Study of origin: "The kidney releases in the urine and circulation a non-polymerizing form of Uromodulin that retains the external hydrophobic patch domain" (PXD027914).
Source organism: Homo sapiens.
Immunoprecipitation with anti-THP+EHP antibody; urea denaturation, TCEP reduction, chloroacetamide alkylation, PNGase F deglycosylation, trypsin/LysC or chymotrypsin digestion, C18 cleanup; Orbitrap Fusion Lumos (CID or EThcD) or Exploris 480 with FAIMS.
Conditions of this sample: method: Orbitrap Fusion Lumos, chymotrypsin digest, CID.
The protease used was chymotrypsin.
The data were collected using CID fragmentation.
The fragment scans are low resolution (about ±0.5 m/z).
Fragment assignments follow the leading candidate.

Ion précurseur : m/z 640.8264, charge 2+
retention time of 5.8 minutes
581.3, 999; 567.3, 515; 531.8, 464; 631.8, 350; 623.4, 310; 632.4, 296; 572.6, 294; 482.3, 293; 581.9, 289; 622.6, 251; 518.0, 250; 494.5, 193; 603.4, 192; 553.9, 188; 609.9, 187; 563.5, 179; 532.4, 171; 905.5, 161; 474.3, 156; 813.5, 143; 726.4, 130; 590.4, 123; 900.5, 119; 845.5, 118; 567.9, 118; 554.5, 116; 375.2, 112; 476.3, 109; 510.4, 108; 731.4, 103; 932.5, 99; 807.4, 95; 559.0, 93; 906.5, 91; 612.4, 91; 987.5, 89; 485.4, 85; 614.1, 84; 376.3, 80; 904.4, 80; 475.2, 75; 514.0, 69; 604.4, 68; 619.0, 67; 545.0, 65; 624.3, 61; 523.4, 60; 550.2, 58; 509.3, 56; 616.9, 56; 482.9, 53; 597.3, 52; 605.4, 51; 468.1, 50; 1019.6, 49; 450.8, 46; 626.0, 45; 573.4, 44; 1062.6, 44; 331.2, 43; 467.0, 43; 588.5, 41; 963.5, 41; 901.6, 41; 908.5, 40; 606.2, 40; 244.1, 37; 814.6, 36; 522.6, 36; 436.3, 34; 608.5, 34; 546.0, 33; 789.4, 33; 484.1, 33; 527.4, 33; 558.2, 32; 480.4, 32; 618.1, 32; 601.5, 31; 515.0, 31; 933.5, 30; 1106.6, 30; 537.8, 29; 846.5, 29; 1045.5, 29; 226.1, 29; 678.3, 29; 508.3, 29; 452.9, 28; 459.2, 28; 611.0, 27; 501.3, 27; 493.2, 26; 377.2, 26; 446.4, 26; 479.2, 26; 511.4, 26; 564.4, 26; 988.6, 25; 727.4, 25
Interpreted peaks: y4 = 474.3; y5 = 603.4; y6 = 731.4; y7 = 845.5; y8 = 932.5; y9 = 1019.6; y9(2+) = 510.4; y10 = 1106.6; y10(2+) = 553.9; b5 = 436.3; b6 = 550.2; b7 = 678.3; b8 = 807.4; b9 = 963.5; b10 = 1062.6; b10(2+) = 531.8; b11(2+) = 581.3; b3-18 = 244.1; b4-18 = 331.2; b8-18 = 789.4; b10-17 = 1045.5; prec-18(2+) = 631.8; y5+i = 604.4; y7+i = 846.5; y8+i = 933.5
Best match: SSSSSNKERVVT 0.99
PTMs: none | Chemical formula: C50H89N17O22 | Calculated mass: 1279.6368 Da | Share of listed intensity explained: 33% | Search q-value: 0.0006 | Source protein: Aminopeptidase N (ANPEP, P15144) | Protein positions: 373-384 | Taxon: Homo sapiens | Order taken from the database: none